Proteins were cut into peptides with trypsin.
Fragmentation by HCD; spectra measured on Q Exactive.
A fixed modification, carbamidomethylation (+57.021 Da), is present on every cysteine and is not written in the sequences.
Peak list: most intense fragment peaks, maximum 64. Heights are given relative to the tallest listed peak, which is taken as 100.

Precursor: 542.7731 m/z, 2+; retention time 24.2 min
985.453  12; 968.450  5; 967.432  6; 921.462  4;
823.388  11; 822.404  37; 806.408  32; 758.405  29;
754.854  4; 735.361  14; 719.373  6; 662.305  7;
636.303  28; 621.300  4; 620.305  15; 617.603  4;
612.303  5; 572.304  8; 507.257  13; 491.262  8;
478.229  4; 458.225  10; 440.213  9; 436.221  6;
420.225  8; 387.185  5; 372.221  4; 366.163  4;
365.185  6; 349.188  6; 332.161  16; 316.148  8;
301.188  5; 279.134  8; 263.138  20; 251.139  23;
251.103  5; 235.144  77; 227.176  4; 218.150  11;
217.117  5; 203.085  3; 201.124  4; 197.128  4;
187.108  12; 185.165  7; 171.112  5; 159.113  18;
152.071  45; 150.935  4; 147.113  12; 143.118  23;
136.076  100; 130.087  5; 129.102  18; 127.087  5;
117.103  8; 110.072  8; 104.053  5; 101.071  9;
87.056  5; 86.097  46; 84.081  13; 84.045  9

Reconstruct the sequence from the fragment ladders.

Precursor at m/z 542.7731 and 2+, hence neutral mass 1083.532 Da.

y ions: C-terminus first, starting mass water plus a proton (19.018):
y1 147.113: +128.095 = K
y2 218.150: +71.037 = A
y3 365.185: +147.035 = M(+15.99)
y4 436.221: +71.036 = A
y5 507.257: +71.036 = A
y6 636.303: +129.046 = E
y7 735.361: +99.058 = V
y8 822.404: +87.043 = S
y9 985.453: +163.049 = Y
Whole peptide (MH+) minus the last y ion: 99.09 = V

Answer: the peptide is VYSVEAAM[Oxidation]AK, with calculated mass 1083.527 Da.

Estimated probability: 99%
Fragment ions:
136.08: Y immonium
235.14: a2
822.40: y8
758.41: y8-CH4SO
636.30: y6
263.14: b2
159.11: int. SV-CO
129.10: y1-H2O
332.16: b3-H2O
735.36: y7
507.26: y5
84.08: K-NH3 immonium
187.11: int. SV
985.45: y9
147.11: y1
218.15: y2
84.05: E-H2O immonium
572.30: y6-CH4SO
316.15: int. SVE
365.19: y3
436.22: y4
387.19: int. SVEA
251.10: int. YS
301.19: y3-CH4SO
130.09: y1-NH3
104.05: M immonium
968.45: y9-NH3
201.12: y2-NH3
372.22: y4-CH4SO
921.46: y9-CH4SO